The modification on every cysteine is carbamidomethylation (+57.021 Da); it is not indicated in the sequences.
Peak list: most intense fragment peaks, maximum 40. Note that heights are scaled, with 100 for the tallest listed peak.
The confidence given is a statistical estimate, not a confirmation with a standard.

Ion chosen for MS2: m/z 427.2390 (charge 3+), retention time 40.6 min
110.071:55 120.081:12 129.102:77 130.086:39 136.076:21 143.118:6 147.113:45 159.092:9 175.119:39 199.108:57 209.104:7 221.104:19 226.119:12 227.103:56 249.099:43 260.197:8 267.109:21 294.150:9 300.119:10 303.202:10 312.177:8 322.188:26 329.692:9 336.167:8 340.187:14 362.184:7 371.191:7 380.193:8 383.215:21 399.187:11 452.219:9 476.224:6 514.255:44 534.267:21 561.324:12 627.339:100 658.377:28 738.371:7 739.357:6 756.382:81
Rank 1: EHINKPSDVLK (0.99)
PTMs: none
Calculated mass: 1278.6932 Da
Precursor error: +1.5 ppm
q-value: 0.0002
Ion assignments:
110.071 55 imm. H
120.081 12 unassigned
129.102 77 y1-18
130.086 39 y1-17
136.076 21 unassigned
143.118 6 unassigned
147.113 45 y1
159.092 9 unassigned
175.119 39 unassigned
199.108 57 unassigned
209.104 7 unassigned
221.104 19 unassigned
226.119 12 unassigned
227.103 56 unassigned
249.099 43 b2-18
260.197 8 y2
267.109 21 b2
294.150 9 unassigned
300.119 10 int(PSD)
303.202 10 unassigned
312.177 8 unassigned
322.188 26 unassigned
329.692 9 y6^2
336.167 8 unassigned
340.187 14 unassigned
362.184 7 b3-18
371.191 7 unassigned
380.193 8 b3
383.215 21 unassigned
399.187 11 int(PSDV)
452.219 9 b8-18^2
476.224 6 b4-18
514.255 44 unassigned
534.267 21 unassigned
561.324 12 y5
627.339 100 unassigned
658.377 28 y6
738.371 7 unassigned
739.357 6 unassigned
756.382 81 unassigned

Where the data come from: Proteolytic enzyme: trypsin. Note that the data were acquired on Orbitrap Exploris 480 with HCD fragmentation.